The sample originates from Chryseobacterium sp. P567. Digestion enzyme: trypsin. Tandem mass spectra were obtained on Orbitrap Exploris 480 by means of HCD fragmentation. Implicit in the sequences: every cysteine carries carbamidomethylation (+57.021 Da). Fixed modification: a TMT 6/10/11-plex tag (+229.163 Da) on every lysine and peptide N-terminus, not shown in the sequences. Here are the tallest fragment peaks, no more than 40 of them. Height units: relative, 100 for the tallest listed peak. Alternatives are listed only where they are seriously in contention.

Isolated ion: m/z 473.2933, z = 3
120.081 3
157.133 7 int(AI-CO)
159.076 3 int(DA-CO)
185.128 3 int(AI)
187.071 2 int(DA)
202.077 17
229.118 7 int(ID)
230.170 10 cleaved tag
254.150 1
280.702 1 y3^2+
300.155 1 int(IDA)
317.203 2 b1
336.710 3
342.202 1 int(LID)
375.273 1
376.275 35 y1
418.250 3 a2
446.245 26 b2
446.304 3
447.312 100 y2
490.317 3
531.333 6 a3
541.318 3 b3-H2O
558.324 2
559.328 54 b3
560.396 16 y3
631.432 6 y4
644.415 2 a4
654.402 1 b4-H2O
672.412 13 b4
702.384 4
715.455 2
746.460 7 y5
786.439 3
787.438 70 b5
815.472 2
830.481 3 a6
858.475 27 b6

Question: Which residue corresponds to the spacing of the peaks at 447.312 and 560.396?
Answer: The peaks are 113.084 apart, matching leucine or isoleucine (L/I) with residue mass 113.084.

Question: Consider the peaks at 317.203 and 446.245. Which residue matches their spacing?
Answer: Delta = 129.042; match: glutamate (E) (residue mass 129.043).

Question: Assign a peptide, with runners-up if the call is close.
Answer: SELIDAIAK
Confidence: 0.99

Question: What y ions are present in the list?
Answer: y1, y2, y3, y4 and y5.

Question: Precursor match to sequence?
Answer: Theory gives m/z 473.2937; the error is then -0.9 ppm.